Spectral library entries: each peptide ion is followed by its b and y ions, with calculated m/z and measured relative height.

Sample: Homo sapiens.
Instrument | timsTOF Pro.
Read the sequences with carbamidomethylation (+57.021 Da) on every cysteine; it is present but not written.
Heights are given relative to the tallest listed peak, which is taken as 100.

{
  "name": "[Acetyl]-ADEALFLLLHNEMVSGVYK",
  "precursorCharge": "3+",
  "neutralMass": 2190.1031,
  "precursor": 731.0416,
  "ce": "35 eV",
  "mzs": [1276.6354,1163.5514,1039.5350,917.5002,912.4495,881.9816,825.4396,802.3981,783.4069,751.9054,689.3141,638.8214,582.2793,553.2980,542.2457,466.2660,429.1616,358.1245,310.1761,229.0819],
  "intensities": [30.3,18.8,27.1,7.4,27.9,68.0,72.1,31.2,68.0,71.3,10.7,87.7,81.2,92.6,40.2,7.4,100.0,77.1,63.1,83.6],
  "ion": ["y11","y10","y18(2+)","y16(2+)","y8","y15(2+)","y14(2+)","b7","y7","y13(2+)","b6","y11(2+)","y10(2+)","y5","b5","y4","b4","b3","y2","b2"]
}

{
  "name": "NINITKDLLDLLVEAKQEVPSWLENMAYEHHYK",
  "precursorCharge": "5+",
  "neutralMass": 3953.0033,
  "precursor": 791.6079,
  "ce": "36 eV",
  "mzs": [1407.6996,1321.5630,1253.7100,1140.6259,1075.6069,1026.0728,1025.5990,947.4370,902.9092,897.5222,876.3999,799.4308,717.8271,684.4039,627.3586,570.8166,556.3090,539.7424,513.3031,447.2350,342.1772,228.1343],
  "intensities": [25.9,5.3,24.7,39.4,51.2,50.6,34.7,28.2,100.0,24.7,44.7,25.3,44.1,54.1,32.9,48.2,35.3,38.2,12.4,35.3,50.6,35.9],
  "ion": ["y23(2+)","y10","b11","b10","b19(2+)","b18(2+)","b9","y7","y14(2+)","b16(2+)","y6","b7","y11(2+)","b6","b11(2+)","b10(2+)","b5","y8(2+)","b9(2+)","y3","b3","b2"]
}

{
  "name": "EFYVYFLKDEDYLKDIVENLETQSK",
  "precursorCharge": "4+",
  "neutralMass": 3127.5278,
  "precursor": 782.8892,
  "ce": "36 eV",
  "mzs": [1155.5645,1140.5839,1084.0419,1047.5317,1019.9944,962.4658,948.4633,840.4462,819.4207,705.3777,592.2937,463.2511,440.1816,410.2140,362.2034,277.1183],
  "intensities": [83.4,55.6,38.4,54.2,51.9,100.0,98.5,30.1,60.2,74.4,60.2,63.1,39.1,89.5,64.6,36.8],
  "ion": ["b18(2+)","y19(2+)","y18(2+)","y9","y17(2+)","b7","y8","y14(2+)","y7","y6","y5","y4","b3","y7(2+)","y3","b2"]
}

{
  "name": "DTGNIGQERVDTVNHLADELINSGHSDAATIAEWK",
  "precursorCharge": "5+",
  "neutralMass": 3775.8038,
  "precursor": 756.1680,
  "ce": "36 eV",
  "mzs": [1091.5367,1071.0291,1014.4871,978.9685,921.4550,889.4778,875.4294,818.4407,815.3530,747.4036,693.3364,686.8282,646.3559,614.8015,558.2518,533.2719,501.2303,462.2347,333.1921],
  "intensities": [34.2,48.4,52.2,29.8,33.5,49.7,48.4,25.5,28.6,29.8,88.2,60.3,12.4,100.0,40.4,54.6,36.0,52.2,67.7],
  "ion": ["y10","y20(2+)","y19(2+)","y18(2+)","y17(2+)","y8","b16(2+)","y7","b8","y6","b13(2+)","y13(2+)","y5","y11(2+)","b6","y4","b5","y3","y2"]
}

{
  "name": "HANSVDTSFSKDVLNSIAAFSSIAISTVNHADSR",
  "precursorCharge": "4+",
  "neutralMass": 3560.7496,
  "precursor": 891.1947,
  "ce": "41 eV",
  "mzs": [1170.5862,1099.5491,1053.0186,1046.4537,1031.0216,986.4650,979.4843,974.0002,943.9658,930.4841,899.4330,873.9421,851.9052,838.4235,812.3533,808.3892,798.3853,751.3677,729.3708,725.3213,699.3169,685.8548,645.2914,642.3387,624.2736,585.2739,493.7361,448.2150,410.1783,262.1510],
  "intensities": [53.5,45.7,75.2,45.7,34.1,24.8,53.5,70.6,62.8,72.1,57.4,42.6,95.4,62.0,44.2,7.0,81.4,87.6,47.3,55.0,44.2,100.0,58.2,56.6,77.5,65.9,89.9,41.9,55.0,80.6],
  "ion": ["y11","y10","b20(2+)","b10","y20(2+)","y9","b19(2+)","y19(2+)","b18(2+)","y18(2+)","y8","y17(2+)","b16(2+)","y16(2+)","b8","b15(2+)","y7","b14(2+)","y14(2+)","b7","y6","y13(2+)","b12(2+)","y12(2+)","b6","y5","y9(2+)","y4","b4","y2"]
}

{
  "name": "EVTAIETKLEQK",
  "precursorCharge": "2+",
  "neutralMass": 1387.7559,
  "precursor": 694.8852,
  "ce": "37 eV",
  "mzs": [1160.6521,1059.6045,988.5673,875.4833,746.4407,645.3930,517.2980,514.2872,330.1660],
  "intensities": [12.9,59.0,42.7,51.1,46.6,65.2,100.0,57.3,50.0],
  "ion": ["y10","y9","y8","y7","y6","y5","y4","b5","b3"]
}

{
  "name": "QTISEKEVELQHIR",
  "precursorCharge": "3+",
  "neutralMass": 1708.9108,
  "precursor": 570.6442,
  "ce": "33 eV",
  "mzs": [1023.5582,894.5156,795.4471,666.4045,640.8515,553.3205,458.2427,430.2296,425.2619],
  "intensities": [42.4,12.9,12.9,81.2,84.7,100.0,96.5,75.3,43.5],
  "ion": ["y8","y7","y6","y5","y10(2+)","y4","b8(2+)","b4","y3"]
}

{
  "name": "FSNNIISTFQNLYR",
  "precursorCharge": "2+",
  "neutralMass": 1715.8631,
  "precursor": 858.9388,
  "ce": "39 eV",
  "mzs": [1141.6000,1028.5160,941.4839,840.4363,693.3679,689.3617,576.2776,463.1936,338.1823],
  "intensities": [100.0,58.1,66.9,36.8,40.4,50.7,31.6,44.1,82.4],
  "ion": ["y9","y8","y7","y6","y5","b6","b5","b4","y2"]
}

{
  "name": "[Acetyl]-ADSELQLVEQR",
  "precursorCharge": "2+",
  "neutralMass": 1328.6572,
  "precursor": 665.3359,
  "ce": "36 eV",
  "mzs": [1101.5898,1014.5579,898.4517,885.5153,799.3832,772.4312,686.2991,644.3726,558.2406,531.2885,445.1565,432.2201,303.1775,229.0819],
  "intensities": [49.1,22.5,14.5,42.2,5.8,56.1,34.7,94.2,49.7,39.9,100.0,46.2,69.4,40.5],
  "ion": ["y9","y8","b8","y7","b7","y6","b6","y5","b5","y4","b4","y3","y2","b2"]
}